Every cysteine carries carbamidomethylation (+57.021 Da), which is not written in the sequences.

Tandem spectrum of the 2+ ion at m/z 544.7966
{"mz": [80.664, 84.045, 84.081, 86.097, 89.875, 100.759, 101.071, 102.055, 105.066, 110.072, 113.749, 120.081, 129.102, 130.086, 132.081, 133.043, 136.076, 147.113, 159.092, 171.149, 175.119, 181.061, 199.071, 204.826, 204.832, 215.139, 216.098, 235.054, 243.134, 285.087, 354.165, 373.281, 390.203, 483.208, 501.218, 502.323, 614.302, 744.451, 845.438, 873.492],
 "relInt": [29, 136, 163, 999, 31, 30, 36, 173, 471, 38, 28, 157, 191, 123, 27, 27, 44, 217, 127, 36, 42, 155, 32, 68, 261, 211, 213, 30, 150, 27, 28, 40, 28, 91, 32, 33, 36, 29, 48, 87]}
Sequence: SQEEIELIK, probability 0.99
PTMs: none | Formula: C47H81N11O18 | Calculated mass: 1087.5761 Da | Precursor mass error: +2.3 ppm | Bond coverage: 5 of 8 | Stretches of unproven order: S1-Q2, E4-I5
Annotated peaks: immonium E-H2O (84.045), immonium K-NH3 (84.081), immonium L/I (86.097), immonium Q (101.071), immonium E (102.055), y1-H2O (129.102), y1-NH3 (130.086), y1 (147.113), b2-NH3 (199.071), b2 (216.098), y3 (373.281), internal EEIE (501.218), y4 (502.323), y6 (744.451), y7 (873.492)

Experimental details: The digestion used trypsin. MS/MS acquired on Q Exactive.